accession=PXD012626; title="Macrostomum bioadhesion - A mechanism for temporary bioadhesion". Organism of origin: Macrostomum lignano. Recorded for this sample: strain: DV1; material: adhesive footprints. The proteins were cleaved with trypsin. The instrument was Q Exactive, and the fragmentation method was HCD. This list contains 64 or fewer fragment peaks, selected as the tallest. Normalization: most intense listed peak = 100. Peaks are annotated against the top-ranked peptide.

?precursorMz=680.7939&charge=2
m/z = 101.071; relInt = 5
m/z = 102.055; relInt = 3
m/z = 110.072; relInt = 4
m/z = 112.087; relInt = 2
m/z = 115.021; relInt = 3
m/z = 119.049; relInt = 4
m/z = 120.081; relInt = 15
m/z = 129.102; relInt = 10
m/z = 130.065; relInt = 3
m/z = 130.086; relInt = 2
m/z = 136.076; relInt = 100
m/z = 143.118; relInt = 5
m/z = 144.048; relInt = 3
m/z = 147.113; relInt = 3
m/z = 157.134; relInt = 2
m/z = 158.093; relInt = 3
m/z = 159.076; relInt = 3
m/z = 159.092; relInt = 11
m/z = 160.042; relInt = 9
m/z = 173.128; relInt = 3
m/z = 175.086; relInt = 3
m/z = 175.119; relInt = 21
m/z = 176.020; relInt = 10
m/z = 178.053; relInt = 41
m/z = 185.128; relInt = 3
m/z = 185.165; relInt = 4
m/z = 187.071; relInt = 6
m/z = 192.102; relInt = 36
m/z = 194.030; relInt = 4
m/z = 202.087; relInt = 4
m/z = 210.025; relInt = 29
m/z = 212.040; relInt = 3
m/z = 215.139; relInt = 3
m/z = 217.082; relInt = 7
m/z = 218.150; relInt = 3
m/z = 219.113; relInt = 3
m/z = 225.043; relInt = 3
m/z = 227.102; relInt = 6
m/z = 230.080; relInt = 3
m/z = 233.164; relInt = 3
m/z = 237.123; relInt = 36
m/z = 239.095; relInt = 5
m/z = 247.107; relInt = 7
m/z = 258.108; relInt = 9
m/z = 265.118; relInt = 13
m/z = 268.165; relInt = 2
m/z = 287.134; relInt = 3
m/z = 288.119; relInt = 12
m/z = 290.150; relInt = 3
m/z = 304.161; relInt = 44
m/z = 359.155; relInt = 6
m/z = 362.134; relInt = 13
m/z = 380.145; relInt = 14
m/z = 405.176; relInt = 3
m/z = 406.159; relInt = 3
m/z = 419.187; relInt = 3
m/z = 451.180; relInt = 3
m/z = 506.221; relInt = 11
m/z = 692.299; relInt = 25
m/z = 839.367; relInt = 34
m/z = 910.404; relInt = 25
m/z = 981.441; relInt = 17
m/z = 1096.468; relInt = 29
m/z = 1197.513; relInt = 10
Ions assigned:
m/z 175.12: y1 +R
m/z 304.16: y2 +E
m/z 419.19: y3 +D
m/z 506.22: y4 +S
m/z 692.30: y5 +W
m/z 839.37: y6 +F
m/z 910.40: y7 +A
m/z 981.44: y8 +A
m/z 1096.47: y9 +D
m/z 1197.51: y10 +T
m/z 265.12: b2 +YT
m/z 380.15: b3 +D
m/z 451.18: b4 +A
m/z 158.09: y1-NH3
m/z 287.13: y2-NH3
m/z 247.11: b2-H2O
m/z 362.13: b3-H2O
m/z 237.12: a2
m/z 159.08: internal DA-CO
m/z 187.07: internal DA
m/z 217.08: internal TD
m/z 219.11: internal AF
m/z 258.11: internal DAA
m/z 288.12: internal TDA
m/z 290.15: internal AAF
m/z 359.16: internal TDAA
m/z 405.18: internal DAAF
m/z 102.06: immonium E
m/z 112.09: immonium R-NH3
m/z 120.08: immonium F
m/z 136.08: immonium Y
m/z 159.09: immonium W
Likeliest peptide: YTDAAFWSDER, very strong, 99%
Theoretical neutral mass: 1359.5731 Da | Backbone bonds with an ion: 10 of 10 | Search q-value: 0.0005 | Neutral mass: 1359.573 Da